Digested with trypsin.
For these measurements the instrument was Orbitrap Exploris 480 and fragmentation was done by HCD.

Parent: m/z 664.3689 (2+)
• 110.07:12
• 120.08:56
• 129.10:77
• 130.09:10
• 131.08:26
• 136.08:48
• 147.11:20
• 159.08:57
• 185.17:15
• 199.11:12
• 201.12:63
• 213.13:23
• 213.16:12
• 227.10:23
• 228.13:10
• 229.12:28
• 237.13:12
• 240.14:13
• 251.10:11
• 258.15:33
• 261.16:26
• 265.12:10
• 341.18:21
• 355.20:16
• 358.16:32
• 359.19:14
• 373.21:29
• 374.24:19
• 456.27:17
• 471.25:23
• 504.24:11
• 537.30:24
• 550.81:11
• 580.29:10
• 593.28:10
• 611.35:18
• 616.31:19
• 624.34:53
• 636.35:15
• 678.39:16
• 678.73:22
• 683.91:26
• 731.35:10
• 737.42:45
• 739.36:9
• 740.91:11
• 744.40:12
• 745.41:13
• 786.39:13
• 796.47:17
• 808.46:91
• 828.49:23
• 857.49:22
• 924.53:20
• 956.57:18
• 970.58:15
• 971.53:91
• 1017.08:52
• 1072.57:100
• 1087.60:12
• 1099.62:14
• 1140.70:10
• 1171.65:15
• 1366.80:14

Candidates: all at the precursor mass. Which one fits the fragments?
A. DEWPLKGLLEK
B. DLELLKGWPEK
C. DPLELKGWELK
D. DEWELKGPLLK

Which one? B, DLELLKGWPEK. In terms of matched b and y ions, the counts are 1 for A, 10 for B, 1 for C and 1 for D.

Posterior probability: 99%
Annotated peaks: 147.11 y(1) +K, 373.21 y(3) +PE, 616.31 y(5) +GW, 744.40 y(6) +K, 857.49 y(7) +L, 970.58 y(8) +L, 1099.62 y(9) +E, 229.12 b(2) +DL, 358.16 b(3) +E, 471.25 b(4) +L, 129.10 y(1)-H2O, 130.09 y(1)-NH3, 258.15 y(2)-H2O, 355.20 y(3)-H2O, 201.12 a(2)